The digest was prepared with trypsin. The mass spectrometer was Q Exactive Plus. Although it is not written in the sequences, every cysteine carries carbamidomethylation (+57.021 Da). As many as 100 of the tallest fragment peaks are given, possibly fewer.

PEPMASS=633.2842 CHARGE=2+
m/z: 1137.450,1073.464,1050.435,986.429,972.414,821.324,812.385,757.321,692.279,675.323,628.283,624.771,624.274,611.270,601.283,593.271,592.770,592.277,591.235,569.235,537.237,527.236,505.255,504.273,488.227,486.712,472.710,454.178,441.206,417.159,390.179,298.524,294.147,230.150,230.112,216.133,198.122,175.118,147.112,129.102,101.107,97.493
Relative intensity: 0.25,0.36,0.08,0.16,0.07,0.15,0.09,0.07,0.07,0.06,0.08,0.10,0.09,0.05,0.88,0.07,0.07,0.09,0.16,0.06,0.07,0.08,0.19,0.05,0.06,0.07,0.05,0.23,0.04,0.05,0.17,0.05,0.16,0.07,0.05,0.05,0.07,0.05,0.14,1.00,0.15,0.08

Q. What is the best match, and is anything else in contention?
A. KSTQETHCM(ox)K
Match confidence: firm, 99%
Competing matches: -

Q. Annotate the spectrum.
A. 129.10 (y1-18), 601.28 (precursor-64(2+)), 1073.46 (y9-64), 1137.45 (y9), 454.18 (y3), 390.18 (y3-64), 986.43 (y8-64), 591.24 (y4), 294.15 (y2), 101.11 (a1), 821.32 (y6), 147.11 (y1), 624.77 (precursor-17(2+)), 624.27 (precursor-18(2+)), 812.39 (b7), 628.28 (y5-64), 1050.44 (y8), 527.24 (y4-64), 537.24 (y9-64(2+)), 692.28 (y5), 230.15 (y2-64), 757.32 (y6-64), 198.12 (b2-18), 972.41 (b8), 486.71 (b8(2+)), 675.32 (b6), 569.24 (y9(2+)), 216.13 (b2)

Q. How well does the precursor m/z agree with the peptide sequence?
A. The error is -0.1 ppm, given a calculated m/z of 633.2843.

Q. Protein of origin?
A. E3 ubiquitin-protein ligase TRIM21 (Trim21, Q62191), residues 89 to 98.

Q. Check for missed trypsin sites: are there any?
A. Cleavage did not occur after K1; the total is 1.